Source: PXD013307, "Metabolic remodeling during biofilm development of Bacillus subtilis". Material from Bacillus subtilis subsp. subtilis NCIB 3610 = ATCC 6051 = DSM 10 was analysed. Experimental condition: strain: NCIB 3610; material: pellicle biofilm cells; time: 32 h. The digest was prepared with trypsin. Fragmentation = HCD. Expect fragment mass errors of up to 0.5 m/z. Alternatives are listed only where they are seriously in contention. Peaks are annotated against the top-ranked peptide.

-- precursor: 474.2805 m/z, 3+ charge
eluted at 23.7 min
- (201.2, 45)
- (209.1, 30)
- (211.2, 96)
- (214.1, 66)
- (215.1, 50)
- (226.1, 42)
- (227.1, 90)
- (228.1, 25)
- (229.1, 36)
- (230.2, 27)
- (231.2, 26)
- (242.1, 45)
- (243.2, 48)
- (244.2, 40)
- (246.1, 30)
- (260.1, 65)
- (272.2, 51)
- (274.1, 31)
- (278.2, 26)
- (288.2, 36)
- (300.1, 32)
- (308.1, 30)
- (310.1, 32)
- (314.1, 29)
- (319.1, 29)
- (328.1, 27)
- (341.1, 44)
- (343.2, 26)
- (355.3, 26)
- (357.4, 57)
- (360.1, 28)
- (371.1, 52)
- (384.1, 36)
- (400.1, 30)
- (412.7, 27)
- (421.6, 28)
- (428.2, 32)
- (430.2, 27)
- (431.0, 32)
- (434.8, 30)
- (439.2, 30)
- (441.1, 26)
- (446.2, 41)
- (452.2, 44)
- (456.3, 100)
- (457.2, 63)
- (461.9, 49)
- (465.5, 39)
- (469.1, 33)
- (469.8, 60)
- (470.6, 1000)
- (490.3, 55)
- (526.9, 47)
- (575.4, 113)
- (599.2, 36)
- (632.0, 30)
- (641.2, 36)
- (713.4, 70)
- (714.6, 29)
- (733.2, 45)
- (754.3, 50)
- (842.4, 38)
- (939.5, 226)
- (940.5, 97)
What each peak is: y6 at 713.4, y7 at 842.4, y8 at 939.5, y8 2+ at 470.6, y10 2+ at 575.4, b3 at 272.2, y6 iso1 at 714.6, y8 iso1 at 940.5
Peptide call: SALPIPENKPAKR
Match confidence: 98%
PTMs: none
Calculated monoisotopic mass: 1419.8198 Da
Precursor error: -0.1 ppm
Explained intensity: 42%
Cleavages seen: 4 of 12
Species: Bacillus subtilis
Measured neutral mass: 1419.820 Da